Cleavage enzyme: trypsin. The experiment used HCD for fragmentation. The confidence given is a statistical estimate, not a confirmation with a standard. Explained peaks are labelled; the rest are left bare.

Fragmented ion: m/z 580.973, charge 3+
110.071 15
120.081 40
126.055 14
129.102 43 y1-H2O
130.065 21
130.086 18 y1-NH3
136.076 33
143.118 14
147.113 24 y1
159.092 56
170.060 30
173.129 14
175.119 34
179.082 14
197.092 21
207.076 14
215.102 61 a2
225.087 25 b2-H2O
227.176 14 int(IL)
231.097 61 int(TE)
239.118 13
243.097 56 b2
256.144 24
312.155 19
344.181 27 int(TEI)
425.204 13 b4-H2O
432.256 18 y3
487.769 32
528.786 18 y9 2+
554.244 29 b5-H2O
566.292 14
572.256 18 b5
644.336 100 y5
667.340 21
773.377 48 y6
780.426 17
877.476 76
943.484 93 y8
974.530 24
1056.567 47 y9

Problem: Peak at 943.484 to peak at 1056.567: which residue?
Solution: The spacing comes out at 113.083. That corresponds to leucine or isoleucine (L/I), residue mass 113.084.

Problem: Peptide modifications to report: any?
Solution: Yes, it is modified: acetylation on the N-terminus.

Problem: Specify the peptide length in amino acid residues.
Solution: 15 residues.

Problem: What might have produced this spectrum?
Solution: (ac)-EAVTEILGIEPDREK
Probability: 0.99
Not ruled out: none